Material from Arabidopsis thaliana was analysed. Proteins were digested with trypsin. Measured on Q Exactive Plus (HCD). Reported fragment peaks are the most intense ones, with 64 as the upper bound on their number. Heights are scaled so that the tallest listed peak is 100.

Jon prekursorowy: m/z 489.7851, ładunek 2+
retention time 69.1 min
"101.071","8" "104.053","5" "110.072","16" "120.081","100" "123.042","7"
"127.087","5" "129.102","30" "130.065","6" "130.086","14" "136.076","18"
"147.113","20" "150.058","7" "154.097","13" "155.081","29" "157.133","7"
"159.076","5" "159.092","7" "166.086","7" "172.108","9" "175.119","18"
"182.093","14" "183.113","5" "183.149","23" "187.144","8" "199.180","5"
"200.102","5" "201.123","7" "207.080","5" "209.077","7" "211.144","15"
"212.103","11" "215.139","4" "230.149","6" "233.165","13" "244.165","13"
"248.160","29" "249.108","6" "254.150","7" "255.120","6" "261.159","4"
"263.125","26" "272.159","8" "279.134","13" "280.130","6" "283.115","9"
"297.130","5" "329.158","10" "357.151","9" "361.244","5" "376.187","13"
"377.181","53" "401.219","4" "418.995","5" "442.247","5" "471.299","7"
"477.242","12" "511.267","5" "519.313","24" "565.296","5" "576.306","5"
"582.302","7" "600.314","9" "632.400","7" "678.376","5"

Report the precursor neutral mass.
977.556 Da, i.e. (m/z − 1.00728) × 2.

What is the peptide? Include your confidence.
QAFISAITK
P(correct): 0.99

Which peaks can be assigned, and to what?
147.11: y1; 248.16: y2; 361.24: y3; 519.31: y5; 632.40: y6; 200.10: b2; 129.10: y1-H2O; 130.09: y1-NH3; 230.15: y2-H2O; 182.09: b2-H2O; 329.16: b3-H2O; 442.25: b4-H2O; 600.31: b6-H2O; 101.07: a1; 172.11: a2; 254.15: internal-ISA-H2O; 272.16: internal-ISA; 120.08: Imm-F

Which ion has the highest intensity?
m/z 120.081 represents Imm-F, namely the immonium ion of phenylalanine.

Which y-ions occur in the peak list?
y1, y2, y3, y5 and y6.

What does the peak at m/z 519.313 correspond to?
That's y5 at m/z 519.313, in other words the last 5 residues (SAITK), charge 1+.

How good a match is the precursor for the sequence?
Calculated m/z 489.7846 implies an error of +1.1 ppm.